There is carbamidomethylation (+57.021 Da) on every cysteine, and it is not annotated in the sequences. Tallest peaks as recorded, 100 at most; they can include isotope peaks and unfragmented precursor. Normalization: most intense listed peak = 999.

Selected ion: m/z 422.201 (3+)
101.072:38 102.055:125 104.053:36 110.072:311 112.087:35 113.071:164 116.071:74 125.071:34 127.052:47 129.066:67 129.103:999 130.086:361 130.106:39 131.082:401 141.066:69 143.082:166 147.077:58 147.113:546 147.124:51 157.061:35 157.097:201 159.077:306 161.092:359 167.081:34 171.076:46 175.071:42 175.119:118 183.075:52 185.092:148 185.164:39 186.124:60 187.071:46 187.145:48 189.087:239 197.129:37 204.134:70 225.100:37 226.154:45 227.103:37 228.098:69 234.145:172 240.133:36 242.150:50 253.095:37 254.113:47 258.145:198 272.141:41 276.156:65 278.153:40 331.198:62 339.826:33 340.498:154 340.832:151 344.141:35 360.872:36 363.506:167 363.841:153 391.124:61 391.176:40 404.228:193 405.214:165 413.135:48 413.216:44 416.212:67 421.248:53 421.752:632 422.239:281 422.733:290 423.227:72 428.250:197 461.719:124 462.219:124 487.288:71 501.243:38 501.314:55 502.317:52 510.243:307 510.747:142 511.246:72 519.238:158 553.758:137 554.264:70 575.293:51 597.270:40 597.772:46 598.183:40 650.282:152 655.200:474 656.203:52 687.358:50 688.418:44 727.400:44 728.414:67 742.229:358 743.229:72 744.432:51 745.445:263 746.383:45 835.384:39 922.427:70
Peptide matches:
* ASSPSGKMGGEEK	0.99
Mods: none; Explained intensity: 40%; Backbone bonds with an ion: 10 of 12; Source protein: Threonine--tRNA ligase 1, cytoplasmic (TARS1, P26639); Order not shown by the fragments: G6-K7, G10-E11
Peak assignments: 102.055: E immonium, 104.053: M immonium, 129.103: y1-H2O, 130.086: y1-NH3, 130.106: y1-H2O isotope, 131.082: a2, 141.066: b2-H2O, 147.113: y1, 159.077: b2, 228.098: b3-H2O, 258.145: y2-H2O, 276.156: y2, 340.498: y10+++, 340.832: y10+++ isotope, 461.719: y9++, 462.219: y4, 501.243: y10-H2O++, 510.243: y10++, 510.747: y10++ isotope, 511.246: y10++ 2nd isotope, 519.238: y5, 553.758: y11++, 554.264: y11++ isotope, 597.270: y12++, 597.772: y12++ isotope, 650.282: y6, 835.384: y8, 922.427: y9

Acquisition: Species of origin: Homo sapiens. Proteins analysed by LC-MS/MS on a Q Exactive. Experimental condition: method: Q Exactive, LC-MS/MS. The proteins underwent trypsin digestion. Dissociation method: HCD.